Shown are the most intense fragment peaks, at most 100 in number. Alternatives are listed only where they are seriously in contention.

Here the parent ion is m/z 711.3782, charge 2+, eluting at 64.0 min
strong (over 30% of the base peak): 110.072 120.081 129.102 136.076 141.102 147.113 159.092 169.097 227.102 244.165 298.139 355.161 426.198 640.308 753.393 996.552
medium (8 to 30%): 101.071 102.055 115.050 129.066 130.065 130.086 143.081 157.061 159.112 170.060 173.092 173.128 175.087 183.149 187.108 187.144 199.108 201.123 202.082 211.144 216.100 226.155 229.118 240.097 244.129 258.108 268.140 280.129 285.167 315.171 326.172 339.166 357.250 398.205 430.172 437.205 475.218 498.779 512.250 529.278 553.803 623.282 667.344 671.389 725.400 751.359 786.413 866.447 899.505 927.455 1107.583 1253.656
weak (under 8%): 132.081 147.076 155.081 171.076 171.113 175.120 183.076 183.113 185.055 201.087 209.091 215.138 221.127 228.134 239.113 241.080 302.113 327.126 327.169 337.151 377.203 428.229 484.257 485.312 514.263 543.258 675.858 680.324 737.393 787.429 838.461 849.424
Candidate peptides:
- APEQPIDWQLPK (confidence 99%)
Mods: none | Calculated monoisotopic mass: 1420.7351 Da | Precursor error: +4.8 ppm | Intensity explained: 55% | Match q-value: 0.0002
Assigned peaks:
101.07 imm Q
102.06 imm E
129.10 y1-H2O
130.09 y1-NH3
141.10 a2
147.11 y1
159.09 imm W
169.10 b2
226.16 y2-H2O
244.17 y2
280.13 b3-H2O
298.14 b3
326.17 int(PID)
337.15 int(PEQ-H2O)
355.16 int(PEQ)
357.25 y3
398.21 a4
426.20 b4
428.23 int(WQL)
430.17 int(DWQ)
485.31 y4
498.78 y8++
512.25 int(PIDW)
543.26 int(IDWQ)
553.80 y9-H2O++
640.31 int(PIDWQ)
667.34 y11-NH3++
671.39 y5
675.86 y11++
680.32 int(PEQPID)
751.36 b7
753.39 int(PIDWQL)
786.41 y6
899.51 y7
996.55 y8
1107.58 y9-NH3
1253.66 y10

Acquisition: Source organism: Drosophila melanogaster. Digestion enzyme: trypsin. Which instrument and fragmentation? Q Exactive and HCD.